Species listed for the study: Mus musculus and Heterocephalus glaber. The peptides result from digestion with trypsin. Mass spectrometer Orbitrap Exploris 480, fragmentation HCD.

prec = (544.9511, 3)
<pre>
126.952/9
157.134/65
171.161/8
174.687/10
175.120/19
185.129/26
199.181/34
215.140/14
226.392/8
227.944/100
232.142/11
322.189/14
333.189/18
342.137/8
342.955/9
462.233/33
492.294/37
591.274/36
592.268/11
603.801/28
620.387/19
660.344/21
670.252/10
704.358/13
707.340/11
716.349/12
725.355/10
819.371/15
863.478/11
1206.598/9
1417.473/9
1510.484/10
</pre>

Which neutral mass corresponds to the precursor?
By the relation M = (m/z − 1.00728) × 3, M is 1631.831 Da.

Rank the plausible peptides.
ALELDNNNEKGLFR (prob. 99%)

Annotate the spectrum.
m/z 157.134: a2
m/z 175.120: y1
m/z 185.129: b2
m/z 322.189: y2
m/z 492.294: y4
m/z 591.274: b11-NH3 2+
m/z 603.801: y10 2+
m/z 620.387: y5
m/z 660.344: y11 2+
m/z 716.349: y12-NH3 2+
m/z 863.478: y7
m/z 1206.598: y10

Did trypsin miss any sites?
Yes, 1: after K10.